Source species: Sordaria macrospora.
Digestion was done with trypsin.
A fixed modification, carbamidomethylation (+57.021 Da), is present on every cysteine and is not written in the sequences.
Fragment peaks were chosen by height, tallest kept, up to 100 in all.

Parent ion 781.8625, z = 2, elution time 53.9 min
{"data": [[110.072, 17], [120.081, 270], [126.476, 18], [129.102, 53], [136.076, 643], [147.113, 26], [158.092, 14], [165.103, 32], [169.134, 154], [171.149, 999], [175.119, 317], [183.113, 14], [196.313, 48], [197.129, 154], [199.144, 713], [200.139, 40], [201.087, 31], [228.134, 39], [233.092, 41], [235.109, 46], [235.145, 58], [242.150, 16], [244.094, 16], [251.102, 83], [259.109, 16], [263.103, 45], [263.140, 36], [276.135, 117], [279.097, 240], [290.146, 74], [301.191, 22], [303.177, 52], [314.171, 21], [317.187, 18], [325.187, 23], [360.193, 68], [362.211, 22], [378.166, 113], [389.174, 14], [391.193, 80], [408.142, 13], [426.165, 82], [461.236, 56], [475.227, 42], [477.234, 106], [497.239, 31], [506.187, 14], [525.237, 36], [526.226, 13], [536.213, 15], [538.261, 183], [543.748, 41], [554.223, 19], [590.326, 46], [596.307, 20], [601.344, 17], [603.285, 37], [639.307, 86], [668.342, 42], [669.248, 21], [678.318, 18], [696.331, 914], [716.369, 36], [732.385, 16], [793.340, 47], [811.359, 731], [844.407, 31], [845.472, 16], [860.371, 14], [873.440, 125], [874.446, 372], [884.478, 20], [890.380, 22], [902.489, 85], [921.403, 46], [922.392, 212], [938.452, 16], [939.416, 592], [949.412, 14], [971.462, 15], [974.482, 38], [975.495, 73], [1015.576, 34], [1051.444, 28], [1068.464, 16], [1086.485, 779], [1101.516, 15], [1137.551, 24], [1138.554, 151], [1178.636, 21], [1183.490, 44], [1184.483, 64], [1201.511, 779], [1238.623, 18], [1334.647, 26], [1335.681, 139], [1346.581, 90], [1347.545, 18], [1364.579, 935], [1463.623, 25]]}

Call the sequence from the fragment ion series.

With m/z 781.8625 and charge 2+, the precursor has a neutral mass of 1561.710 Da.

y series read C-terminus first; origin at water plus a proton (19.018):
y1 175.119: +156.101 = R
y2 290.146: +115.027 = D
y3 391.193: +101.047 = T
y4 538.261: +147.068 = F
y5 639.307: +101.046 = T
y6 696.331: +57.024 = G
y7 811.359: +115.028 = D
y8 939.416: +128.057 = Q
y9 1086.485: +147.069 = F
y10 1201.511: +115.026 = D
y11 1364.579: +163.068 = Y
Remainder from the last y ion to MH+: 198.14 = tentatively V + V

b ladder, starting at 1.007 for a proton, read from the N-terminus:
b2 199.144: +198.137 = tentatively V + V
b3 362.211: +163.067 = Y
b4 477.234: +115.023 = D

Partial sequence: [gap 198.137]YDFQDGTFTDR.

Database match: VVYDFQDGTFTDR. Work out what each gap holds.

Gap 198.137 -> VV (198.137)
Total: 1561.705 Da calculated, 1561.710 Da from the precursor.

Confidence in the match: confident, 99%
Peak assignments: {"a2": 171.149, "y11": 1364.579, "y6": 696.331, "y10": 1201.511, "y9": 1086.485, "y7": 811.359, "b2": 199.144, "imm Y": 136.076, "y8": 939.416, "y1": 175.119, "imm F": 120.081, "int(YD)": 279.097, "y8-NH3": 922.392, "y4": 538.261, "int(FQ)": 276.135, "int(VYD)": 378.166, "b4": 477.234, "y5": 639.307, "int(YD-CO)": 251.102, "int(YDF)": 426.165, "y3": 391.193, "y2": 290.146, "y10-NH3": 1184.483, "int(VY-CO)": 235.145, "y7-H2O": 793.340, "y8-H2O": 921.403, "int(DF-CO)": 235.109, "int(DF)": 263.103, "y9++": 543.748, "int(VYDF)": 525.237, "int(VY)": 263.140, "b3": 362.211, "int(YDFQ)": 554.223, "y11-NH3": 1347.545, "y6-H2O": 678.318, "int(QD)": 244.094, "y1-NH3": 158.092, "int(DFQD)": 506.187}
Probable co-eluting peptide: NLPVYTPADSAVASR, 2+, precursor 780.90. Ions: b2 228.134, b3 325.187, y6 590.326, y9 873.440, y11 1137.551